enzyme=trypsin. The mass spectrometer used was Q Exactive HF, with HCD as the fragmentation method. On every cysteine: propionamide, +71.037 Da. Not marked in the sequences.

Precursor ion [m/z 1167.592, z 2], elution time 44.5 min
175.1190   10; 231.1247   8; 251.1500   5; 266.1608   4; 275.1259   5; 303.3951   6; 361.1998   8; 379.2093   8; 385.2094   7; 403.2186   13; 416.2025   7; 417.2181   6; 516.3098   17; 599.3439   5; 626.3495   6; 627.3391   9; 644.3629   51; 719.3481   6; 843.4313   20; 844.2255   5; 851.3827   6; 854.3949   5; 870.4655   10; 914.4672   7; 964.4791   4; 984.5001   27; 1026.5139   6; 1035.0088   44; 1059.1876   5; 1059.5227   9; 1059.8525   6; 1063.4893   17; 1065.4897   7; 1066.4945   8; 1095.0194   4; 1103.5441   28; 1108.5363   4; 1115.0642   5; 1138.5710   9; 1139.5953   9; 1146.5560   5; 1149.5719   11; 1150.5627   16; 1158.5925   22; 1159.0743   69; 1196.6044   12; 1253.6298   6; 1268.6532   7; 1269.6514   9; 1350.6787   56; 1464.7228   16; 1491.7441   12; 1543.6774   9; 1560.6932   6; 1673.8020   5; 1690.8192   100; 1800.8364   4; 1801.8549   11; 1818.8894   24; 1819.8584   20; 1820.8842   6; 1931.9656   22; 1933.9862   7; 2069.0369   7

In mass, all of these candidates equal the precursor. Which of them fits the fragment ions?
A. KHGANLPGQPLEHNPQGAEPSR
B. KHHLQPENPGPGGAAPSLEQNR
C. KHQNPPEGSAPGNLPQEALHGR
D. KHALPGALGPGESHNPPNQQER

Option B.

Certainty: 99%
Assignments: 1690.82: y17; 1159.07: parent-17^2; 1350.68: y14; 644.36: b5; 1035.01: y20^2; 1103.54: y21^2; 984.50: b8; 1818.89: y18; 1931.97: y19; 1158.59: parent-18^2; 843.43: y7; 516.31: b4; 1464.72: y15; 403.22: b3; 1491.74: b15; 1196.60: y12; 1801.85: y18-17; 175.12: y1; 870.47: b7; 627.34: b5-17; 1138.57: b10; 379.21: int. HLQ; 385.21: b3-18; 914.47: y8; 2069.04: y20; 1253.63: y13; 1026.51: y20-17^2; 417.22: y3; 626.35: b5-18; 251.15: int. HL; 275.13: int. HH; 1673.80: y17-17; 266.16: b2; 1095.02: y21-17^2; 1800.84: y18-18